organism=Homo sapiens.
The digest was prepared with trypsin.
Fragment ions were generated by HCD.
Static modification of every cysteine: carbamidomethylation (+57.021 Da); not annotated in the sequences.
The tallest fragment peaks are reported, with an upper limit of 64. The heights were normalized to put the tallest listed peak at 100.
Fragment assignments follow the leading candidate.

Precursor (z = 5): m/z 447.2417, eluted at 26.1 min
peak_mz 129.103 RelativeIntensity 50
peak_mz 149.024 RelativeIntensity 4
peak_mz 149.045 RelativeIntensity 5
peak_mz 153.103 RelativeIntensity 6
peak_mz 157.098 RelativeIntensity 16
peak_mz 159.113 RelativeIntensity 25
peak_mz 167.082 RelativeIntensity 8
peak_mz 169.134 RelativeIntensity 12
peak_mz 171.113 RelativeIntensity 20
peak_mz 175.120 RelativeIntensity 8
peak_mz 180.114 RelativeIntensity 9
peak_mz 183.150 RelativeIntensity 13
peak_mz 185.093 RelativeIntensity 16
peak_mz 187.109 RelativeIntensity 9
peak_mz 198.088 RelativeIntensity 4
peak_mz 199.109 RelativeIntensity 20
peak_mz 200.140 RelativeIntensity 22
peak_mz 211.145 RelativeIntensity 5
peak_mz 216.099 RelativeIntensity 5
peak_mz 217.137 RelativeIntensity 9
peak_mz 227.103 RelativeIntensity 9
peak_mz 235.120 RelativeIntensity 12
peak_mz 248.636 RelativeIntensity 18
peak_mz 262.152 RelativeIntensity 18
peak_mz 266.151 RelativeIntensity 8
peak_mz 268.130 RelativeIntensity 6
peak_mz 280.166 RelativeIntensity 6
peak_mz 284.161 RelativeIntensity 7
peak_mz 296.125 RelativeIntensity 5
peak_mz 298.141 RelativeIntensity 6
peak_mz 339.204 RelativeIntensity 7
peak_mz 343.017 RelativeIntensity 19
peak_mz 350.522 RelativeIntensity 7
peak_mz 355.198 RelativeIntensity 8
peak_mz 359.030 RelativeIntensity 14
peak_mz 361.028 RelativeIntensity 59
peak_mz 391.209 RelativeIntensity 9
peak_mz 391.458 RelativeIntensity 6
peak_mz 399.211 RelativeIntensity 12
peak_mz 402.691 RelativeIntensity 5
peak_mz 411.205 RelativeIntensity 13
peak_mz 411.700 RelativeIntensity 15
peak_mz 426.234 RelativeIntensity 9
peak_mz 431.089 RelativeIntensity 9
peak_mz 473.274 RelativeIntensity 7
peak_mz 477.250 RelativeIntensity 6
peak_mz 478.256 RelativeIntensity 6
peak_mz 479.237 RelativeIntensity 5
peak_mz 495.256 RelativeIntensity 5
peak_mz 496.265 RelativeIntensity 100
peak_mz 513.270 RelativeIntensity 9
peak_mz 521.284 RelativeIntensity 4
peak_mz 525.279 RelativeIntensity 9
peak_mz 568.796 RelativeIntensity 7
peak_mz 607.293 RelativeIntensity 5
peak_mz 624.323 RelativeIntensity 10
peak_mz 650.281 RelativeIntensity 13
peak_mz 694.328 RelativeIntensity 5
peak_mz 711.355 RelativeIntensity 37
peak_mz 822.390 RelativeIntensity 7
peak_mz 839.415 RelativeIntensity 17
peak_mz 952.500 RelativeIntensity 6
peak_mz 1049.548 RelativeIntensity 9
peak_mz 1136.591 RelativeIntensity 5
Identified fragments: 175.120 = y(1) | 262.152 = y(2) | 399.211 = y(3) | 496.265 = y(4) | 248.636 = y(4)²⁺ | 624.323 = y(5) | 711.355 = y(6) | 839.415 = y(7) | 952.500 = y(8) | 1049.548 = y(9) | 525.279 = y(9)²⁺ | 350.522 = y(9)³⁺ | 1136.591 = y(10) | 568.796 = y(10)²⁺ | 199.109 = b(2) | 478.256 = y(4)-H2O | 479.237 = y(4)-NH3 | 607.293 = y(5)-NH3 | 694.328 = y(6)-NH3 | 822.390 = y(7)-NH3 | 411.205 = y(7)-H2O²⁺ | 411.700 = y(7)-NH3²⁺ | 268.130 = b(3)-H2O | 284.161 = b(6)-NH3²⁺ | 171.113 = a(2) | 157.098 = int PS-CO | 159.113 = int SV-CO | 167.082 = int PS-H2O | 183.150 = int PL-CO | 185.093 = int PS | 187.109 = int SV | 198.088 = int QS-H2O | 200.140 = int AK | 211.145 = int PL | 216.099 = int QS | 227.103 = int PE | 235.120 = int PH | 298.141 = int PEA | 339.204 = int PLQ | 355.198 = int PSVA | 426.234 = int PEAK | 513.270 = int PEAKS
Top candidate: TPSVAKSPEAKSPLQSQPHSR, 0.99
Mods: none
Chemical formula: C95H158N30O32
Precursor error: +2.8 ppm
Share of listed intensity explained: 67%
From protein: Ena/VASP-like protein (EVL, Q9UI08)
Location: 343-363
Species: Homo sapiens
Residues the ladder does not order: T1-P2, S3-K11